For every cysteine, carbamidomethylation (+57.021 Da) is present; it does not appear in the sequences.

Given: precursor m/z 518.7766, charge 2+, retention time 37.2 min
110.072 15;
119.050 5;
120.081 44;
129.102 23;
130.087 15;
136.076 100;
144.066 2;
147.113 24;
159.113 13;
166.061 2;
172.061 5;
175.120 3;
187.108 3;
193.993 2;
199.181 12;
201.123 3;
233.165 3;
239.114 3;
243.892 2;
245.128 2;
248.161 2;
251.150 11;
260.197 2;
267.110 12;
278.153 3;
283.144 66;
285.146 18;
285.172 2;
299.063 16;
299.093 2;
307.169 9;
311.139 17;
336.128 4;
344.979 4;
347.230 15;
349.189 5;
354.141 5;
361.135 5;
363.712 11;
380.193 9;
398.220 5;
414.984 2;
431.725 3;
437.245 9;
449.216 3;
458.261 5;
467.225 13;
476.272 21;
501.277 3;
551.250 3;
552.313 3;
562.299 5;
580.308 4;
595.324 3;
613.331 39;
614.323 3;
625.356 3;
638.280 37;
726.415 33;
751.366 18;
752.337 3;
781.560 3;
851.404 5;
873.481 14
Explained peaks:
y1 +K	147.113
y2 +L	260.197
y3 +S	347.230
y4 +E	476.272
y5 +H	613.331
y5^2	307.169
y6 +L	726.415
y6^2	363.712
y7 +F	873.481
y7^2	437.245
b2 +YF	311.139
y1-18	129.102
y1-17	130.087
y4-18	458.261
y5-18	595.324
a2	283.144
int. SL	201.123
int. HE-28	239.114
int. LH	251.150
int. HE	267.110
int. HES-18	336.128
int. HES	354.141
int. LHE	380.193
int. FLH	398.220
int. LHES	467.225
imm H	110.072
imm F	120.081
imm Y	136.076
Proposed peptide: YFLHESLK - almost certain, 99%
Modified residues: none
Molecular formula: C50H73N11O13
Precursor error: -0.3 ppm
Explained intensity: 72%
Bond coverage: 7 of 7
From protein: Inositol polyphosphate-5-phosphatase A (INPP5A, Q14642)
Measured neutral mass: 1035.539 Da
Order not shown by the fragments: none

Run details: The material is from Homo sapiens. MS2 fragmentation method: HCD.